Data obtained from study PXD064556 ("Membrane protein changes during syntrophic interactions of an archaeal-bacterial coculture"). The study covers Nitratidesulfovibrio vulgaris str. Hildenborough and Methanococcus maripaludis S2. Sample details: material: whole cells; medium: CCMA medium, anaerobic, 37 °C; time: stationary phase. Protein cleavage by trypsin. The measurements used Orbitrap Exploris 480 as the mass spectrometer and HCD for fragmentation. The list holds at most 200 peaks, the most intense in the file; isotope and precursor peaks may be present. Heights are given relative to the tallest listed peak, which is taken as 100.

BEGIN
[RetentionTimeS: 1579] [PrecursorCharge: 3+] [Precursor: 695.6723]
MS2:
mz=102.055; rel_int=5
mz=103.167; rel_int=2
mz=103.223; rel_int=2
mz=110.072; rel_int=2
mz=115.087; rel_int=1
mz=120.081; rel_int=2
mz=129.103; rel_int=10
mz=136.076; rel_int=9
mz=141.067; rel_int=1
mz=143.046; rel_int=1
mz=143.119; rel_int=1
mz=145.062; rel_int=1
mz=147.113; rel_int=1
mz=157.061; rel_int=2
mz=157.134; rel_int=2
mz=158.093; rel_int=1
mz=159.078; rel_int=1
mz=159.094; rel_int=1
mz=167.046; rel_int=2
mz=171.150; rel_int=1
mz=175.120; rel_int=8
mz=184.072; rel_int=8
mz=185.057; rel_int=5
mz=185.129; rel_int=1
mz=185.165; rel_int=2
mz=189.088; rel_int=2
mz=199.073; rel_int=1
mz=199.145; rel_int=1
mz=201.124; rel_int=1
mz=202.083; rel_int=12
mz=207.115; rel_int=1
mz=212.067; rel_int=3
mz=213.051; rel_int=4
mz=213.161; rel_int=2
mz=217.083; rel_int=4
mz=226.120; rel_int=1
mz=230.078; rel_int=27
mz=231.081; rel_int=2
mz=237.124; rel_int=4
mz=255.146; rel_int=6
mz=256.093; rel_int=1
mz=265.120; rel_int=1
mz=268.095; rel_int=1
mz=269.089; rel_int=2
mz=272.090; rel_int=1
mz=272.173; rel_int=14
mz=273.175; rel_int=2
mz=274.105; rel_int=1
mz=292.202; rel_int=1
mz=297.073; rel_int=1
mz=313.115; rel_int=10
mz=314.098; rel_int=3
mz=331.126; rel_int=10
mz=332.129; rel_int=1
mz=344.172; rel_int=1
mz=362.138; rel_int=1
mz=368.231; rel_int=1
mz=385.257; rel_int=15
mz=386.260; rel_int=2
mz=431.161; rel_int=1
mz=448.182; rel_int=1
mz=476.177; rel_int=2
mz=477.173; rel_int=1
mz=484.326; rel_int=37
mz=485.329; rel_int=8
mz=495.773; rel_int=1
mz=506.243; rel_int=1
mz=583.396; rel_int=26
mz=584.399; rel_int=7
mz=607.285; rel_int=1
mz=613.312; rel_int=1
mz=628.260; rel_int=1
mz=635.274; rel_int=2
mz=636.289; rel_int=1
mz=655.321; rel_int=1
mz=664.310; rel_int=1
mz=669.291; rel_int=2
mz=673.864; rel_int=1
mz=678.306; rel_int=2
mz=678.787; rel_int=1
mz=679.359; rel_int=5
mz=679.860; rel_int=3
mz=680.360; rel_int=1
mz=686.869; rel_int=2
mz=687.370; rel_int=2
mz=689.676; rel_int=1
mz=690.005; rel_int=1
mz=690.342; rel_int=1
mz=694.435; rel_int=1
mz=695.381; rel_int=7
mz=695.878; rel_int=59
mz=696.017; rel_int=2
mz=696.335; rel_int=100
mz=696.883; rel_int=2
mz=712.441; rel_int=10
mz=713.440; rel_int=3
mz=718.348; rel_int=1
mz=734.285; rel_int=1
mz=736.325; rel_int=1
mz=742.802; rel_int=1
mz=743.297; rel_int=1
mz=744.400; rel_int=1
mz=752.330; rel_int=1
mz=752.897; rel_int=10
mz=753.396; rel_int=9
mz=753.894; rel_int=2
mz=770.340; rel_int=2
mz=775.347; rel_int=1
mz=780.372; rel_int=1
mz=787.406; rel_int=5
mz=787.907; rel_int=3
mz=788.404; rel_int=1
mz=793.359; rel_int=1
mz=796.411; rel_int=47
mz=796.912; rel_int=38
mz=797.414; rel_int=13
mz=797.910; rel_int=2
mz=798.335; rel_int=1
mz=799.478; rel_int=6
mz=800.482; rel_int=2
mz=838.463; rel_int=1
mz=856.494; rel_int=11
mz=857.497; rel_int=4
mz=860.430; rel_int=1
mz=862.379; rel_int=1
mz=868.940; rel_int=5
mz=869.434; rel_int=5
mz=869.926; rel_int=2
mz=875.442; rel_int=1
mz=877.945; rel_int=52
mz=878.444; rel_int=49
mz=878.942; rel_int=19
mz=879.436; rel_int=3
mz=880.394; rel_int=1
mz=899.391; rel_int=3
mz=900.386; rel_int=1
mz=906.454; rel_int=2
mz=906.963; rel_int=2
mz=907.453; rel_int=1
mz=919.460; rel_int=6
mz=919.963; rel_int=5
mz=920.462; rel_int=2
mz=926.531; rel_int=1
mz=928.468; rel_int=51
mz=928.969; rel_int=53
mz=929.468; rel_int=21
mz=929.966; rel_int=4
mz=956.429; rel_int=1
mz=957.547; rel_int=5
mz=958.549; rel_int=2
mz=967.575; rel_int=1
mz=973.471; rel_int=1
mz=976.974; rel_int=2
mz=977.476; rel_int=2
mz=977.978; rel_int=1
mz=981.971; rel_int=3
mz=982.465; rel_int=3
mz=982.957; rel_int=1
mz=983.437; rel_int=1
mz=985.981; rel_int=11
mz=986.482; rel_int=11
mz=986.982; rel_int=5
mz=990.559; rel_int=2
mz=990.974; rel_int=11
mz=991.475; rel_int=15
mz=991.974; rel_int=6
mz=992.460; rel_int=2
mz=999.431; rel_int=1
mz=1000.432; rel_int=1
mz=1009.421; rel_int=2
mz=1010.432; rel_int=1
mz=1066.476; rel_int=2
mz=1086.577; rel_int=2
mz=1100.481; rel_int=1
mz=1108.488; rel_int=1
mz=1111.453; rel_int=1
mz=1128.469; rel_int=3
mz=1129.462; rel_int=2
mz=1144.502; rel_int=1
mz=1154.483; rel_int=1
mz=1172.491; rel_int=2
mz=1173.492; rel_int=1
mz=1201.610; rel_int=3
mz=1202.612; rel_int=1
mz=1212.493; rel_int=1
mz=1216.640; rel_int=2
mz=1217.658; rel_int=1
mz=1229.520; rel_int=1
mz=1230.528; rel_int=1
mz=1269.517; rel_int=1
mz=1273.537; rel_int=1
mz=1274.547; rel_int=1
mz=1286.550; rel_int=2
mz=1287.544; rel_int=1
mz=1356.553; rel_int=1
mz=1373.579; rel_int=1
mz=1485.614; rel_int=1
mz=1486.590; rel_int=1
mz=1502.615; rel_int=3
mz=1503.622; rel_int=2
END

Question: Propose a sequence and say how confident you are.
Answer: {"NDTYSFRDETGSEVVIPR": "99%"}

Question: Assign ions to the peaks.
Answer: 928.969 [y16 2+ M+1], 877.945 [y15 2+], 928.468 [y16 2+], 878.444 [y15 2+ M+1], 796.411 [y14 2+], 796.912 [y14 2+ M+1], 484.326 [y4], 230.078 [b2], 583.396 [y5], 929.468 [y16 2+ M+2], 878.942 [y15 2+ M+2], 385.257 [y3], 272.173 [y2], 797.414 [y14 2+ M+2], 202.083 [a2], 986.482 [y17 2+ M+1], 856.494 [y8], 985.981 [y17 2+], 712.441 [y6], 331.126 [b3], 752.897 [y13 2+], 313.115 [b3-H2O], 753.396 [y13 2+ M+1], 136.076 [imm. Y], 485.329 [y4 M+1], 175.120 [y1], 584.399 [y5 M+1], 255.146 [y2-NH3], 799.478 [y7], 919.460 [y16-H2O 2+], 919.963 [y16-H2O 2+ M+1], 986.982 [y17 2+ M+2], 868.940 [y15-H2O 2+], 957.547 [y9], 102.055 [imm. E], 679.359 [y12 2+], 787.406 [y14-H2O 2+], 857.497 [y8 M+1], 217.083 [internal DT], 929.966 [y16 2+ M+3], 213.051 [b2-NH3], 237.124 [internal TY-CO], 314.098 [b3-NH3], 1128.469 [b9], 787.907 [y14-H2O 2+ M+1], 879.436 [y15 2+ M+3], 212.067 [b2-H2O], 713.440 [y6 M+1], 679.860 [y12 2+ M+1], 1502.615 [b13], 1201.610 [y11], 753.894 [y13 2+ M+2], 958.549 [y9 M+1], 386.260 [y3 M+1], 920.462 [y16-H2O 2+ M+2], 476.177 [b4-H2O], 797.910 [y14 2+ M+3], 800.482 [y7 M+1], 977.476 [y17-H2O 2+ M+1], 120.081 [imm. F], 976.974 [y17-H2O 2+], 231.081 [b2 M+1], 1086.577 [y10], 189.088 [internal DT-CO], 273.175 [y2 M+1], 213.161 [internal VI], 1503.622 [b13 M+1], 185.165 [internal VI-CO], 1129.462 [b9 M+1], 199.073 [internal DT-H2O], 158.093 [y1-NH3], 1373.579 [b12], 1229.520 [b10], 265.120 [internal TY], 256.093 [internal GSE-H2O], 743.297 [b13-NH3 2+], 1000.432 [b8 M+1], 171.150 [internal VV-CO], 788.404 [y14-H2O 2+ M+2], 742.802 [b13-H2O 2+], 199.145 [internal VV], 274.105 [internal GSE], 1202.612 [y11 M+1], 999.431 [b8], 159.078 [internal TG], 292.202 [y5 2+], 1356.553 [b12-NH3], 1230.528 [b10 M+1], 332.129 [b3 M+1], 680.360 [y12 2+ M+2], 977.978 [y17-H2O 2+ M+2], 1269.517 [b11-NH3], 1212.493 [b10-NH3], 141.067 [internal TG-H2O], 145.062 [internal GS], 368.231 [y3-NH3]